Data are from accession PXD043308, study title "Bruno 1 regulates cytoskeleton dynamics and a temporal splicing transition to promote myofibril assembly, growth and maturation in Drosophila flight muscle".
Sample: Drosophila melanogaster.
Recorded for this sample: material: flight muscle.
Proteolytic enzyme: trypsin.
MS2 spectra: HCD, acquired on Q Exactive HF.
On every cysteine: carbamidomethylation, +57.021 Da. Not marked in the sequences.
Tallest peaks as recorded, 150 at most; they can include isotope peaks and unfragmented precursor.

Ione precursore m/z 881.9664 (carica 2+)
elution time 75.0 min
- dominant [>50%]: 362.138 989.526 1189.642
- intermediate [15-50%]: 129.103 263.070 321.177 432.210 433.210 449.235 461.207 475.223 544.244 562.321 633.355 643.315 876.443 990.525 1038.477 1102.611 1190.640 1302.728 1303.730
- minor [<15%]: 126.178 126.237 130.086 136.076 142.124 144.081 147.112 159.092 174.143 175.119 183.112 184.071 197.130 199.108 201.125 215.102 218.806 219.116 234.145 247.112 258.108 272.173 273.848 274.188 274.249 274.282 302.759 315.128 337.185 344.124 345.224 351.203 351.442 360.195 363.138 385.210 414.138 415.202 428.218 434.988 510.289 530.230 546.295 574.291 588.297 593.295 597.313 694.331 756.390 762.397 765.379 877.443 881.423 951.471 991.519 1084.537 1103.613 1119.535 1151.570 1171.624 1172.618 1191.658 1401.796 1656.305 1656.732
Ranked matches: {"VDM[Oxidation]VLSILNEAIQSSK": "99%"}
Mods: oxidation on M3 | Monoisotopic mass: 1761.9183 Da | Error: -0.0 ppm | Intensity explained: 78% | Bond coverage: 14 of 15 | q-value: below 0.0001 | Precursor neutral mass: 1761.918 Da | Stretches of unproven order: V1-D2
Fragment annotation:
| m/z | ion |
|---|---|
| 129.103 | y1-H2O+ |
| 130.086 | y1-NH3+ |
| 147.112 | y1+ |
| 183.112 | int. LS-H2O |
| 201.125 | int. LS |
| 215.102 | b2+ |
| 219.116 | int. M[Oxidation]V-CO |
| 234.145 | y2+ |
| 247.112 | int. M[Oxidation]V |
| 263.070 | int. DM[Oxidation] |
| 315.128 | int. NEA |
| 321.177 | y3+ |
| 344.124 | b3-H2O+ |
| 360.195 | int. M[Oxidation]VL |
| 362.138 | b3+ |
| 363.138 | b3+ isotope |
| 432.210 | y4-NH3+ |
| 433.210 | a4+ |
| 449.235 | y4+ |
| 461.207 | b4+ |
| 475.223 | int. DM[Oxidation]VL |
| 510.289 | b5-CH4SO+ |
| 546.295 | a5+ |
| 562.321 | y5+ |
| 574.291 | b5+ |
| 633.355 | y6+ |
| 643.315 | b6-H2O+ |
| 756.390 | b7-H2O+ |
| 762.397 | y7+ |
| 876.443 | y8+ |
| 877.443 | y8+ isotope |
| 989.526 | y9+ |
| 990.525 | y9+ isotope |
| 1102.611 | y10+ |
| 1103.613 | y10+ isotope |
| 1171.624 | y11-H2O+ |
| 1172.618 | y11-NH3+ |
| 1189.642 | y11+ |
| 1190.640 | y11+ isotope |
| 1302.728 | y12+ |
| 1303.730 | y12+ isotope |
| 1401.796 | y13+ |